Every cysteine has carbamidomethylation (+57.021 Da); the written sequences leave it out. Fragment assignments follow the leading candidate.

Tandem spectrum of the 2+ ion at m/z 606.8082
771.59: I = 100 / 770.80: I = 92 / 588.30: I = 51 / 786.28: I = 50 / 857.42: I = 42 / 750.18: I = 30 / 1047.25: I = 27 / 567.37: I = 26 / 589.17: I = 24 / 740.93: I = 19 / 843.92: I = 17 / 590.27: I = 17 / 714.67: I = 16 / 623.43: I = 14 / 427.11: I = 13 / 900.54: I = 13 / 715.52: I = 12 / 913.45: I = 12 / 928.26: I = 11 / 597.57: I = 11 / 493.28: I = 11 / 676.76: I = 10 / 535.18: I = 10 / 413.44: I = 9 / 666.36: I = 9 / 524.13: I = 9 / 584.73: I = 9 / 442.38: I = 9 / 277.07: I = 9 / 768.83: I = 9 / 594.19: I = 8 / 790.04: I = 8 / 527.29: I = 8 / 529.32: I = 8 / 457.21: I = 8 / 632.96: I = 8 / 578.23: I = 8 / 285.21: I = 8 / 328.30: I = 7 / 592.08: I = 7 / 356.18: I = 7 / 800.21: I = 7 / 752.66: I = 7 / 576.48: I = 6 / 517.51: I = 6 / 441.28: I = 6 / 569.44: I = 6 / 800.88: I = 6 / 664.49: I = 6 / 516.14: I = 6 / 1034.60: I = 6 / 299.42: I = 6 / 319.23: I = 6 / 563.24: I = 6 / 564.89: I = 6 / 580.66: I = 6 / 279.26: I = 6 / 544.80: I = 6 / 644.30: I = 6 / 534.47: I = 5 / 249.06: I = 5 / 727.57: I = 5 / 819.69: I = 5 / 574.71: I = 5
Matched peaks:
786.28	b9
857.42	y8
623.43	b8
427.11	y4
900.54	b11
928.26	y9
285.21	b4
328.30	a5
356.18	b5
Peptide call: VGGAAGPLYGGFF [0.99]
Mods: none; Monoisotopic mass: 1211.5975 Da; Bonds covered: 5 of 12; Measured neutral mass: 1211.602 Da; Peptide ends: one end was not made by the enzyme; Order not shown by the fragments: V1-A4, G6-L8

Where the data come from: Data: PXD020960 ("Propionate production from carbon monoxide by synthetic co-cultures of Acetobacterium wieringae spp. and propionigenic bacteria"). The study covers Acetobacterium wieringae and Anaerotignum neopropionicum DSM 3847. The digestion used trypsin. Which instrument and fragmentation? LTQ Orbitrap and CID. The fragment scans are low resolution (about ±0.5 m/z).